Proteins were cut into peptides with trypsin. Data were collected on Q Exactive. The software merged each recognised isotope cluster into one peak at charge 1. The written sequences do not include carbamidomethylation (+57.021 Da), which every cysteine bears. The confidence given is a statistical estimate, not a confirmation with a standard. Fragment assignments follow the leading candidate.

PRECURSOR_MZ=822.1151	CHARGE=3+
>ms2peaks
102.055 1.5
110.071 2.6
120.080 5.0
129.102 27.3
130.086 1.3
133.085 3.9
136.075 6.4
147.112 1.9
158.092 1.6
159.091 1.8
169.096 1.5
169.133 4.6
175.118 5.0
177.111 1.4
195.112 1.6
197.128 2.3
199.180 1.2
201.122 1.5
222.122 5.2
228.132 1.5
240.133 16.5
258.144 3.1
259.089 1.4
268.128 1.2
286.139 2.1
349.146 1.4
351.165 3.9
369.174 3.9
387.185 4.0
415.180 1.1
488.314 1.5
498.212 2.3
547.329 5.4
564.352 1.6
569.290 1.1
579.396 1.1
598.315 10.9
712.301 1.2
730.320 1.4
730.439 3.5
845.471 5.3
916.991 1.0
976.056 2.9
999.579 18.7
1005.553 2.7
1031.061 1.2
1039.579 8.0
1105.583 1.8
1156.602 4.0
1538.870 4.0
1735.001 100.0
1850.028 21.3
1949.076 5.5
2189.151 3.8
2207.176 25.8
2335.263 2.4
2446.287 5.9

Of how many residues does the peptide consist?
Residues: 21.

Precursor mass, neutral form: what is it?
Neutral mass = 3 × (m/z − 1.00728) = 2463.323 Da.

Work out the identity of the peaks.
175.118 y1, 488.314 y4, 730.439 y6, 845.471 y7, 1156.602 y10, 1538.870 y13, 1735.001 y15, 1850.028 y16, 1949.076 y17, 1039.579 y18(2+), 2207.176 y19, 2335.263 y20, 258.144 b2, 387.185 b3, 730.320 b6, 158.092 y1-17, 916.991 y16-17(2+), 1031.061 y18-17(2+), 2189.151 y19-18, 240.133 b2-18, 369.174 b3-18, 498.212 b4-18, 712.301 b6-18, 102.055 a1, 169.133 internal PV-28, 197.128 internal PV, 201.122 internal TV, 259.089 internal EE, 579.396 internal PVLLR

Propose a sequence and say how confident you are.
EKEEVDPVLLRPVDDLELTVR, 99%

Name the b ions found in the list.
b2, b3 and b6.

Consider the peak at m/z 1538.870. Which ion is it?
The ion observed at m/z 1538.870 is y13. It represents the last 13 residues (LLRPVDDLELTVR), charge 1+.

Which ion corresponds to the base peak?
The signal at m/z 1735.001 is annotated y15: the last 15 residues (PVLLRPVDDLELTVR), charge 1+.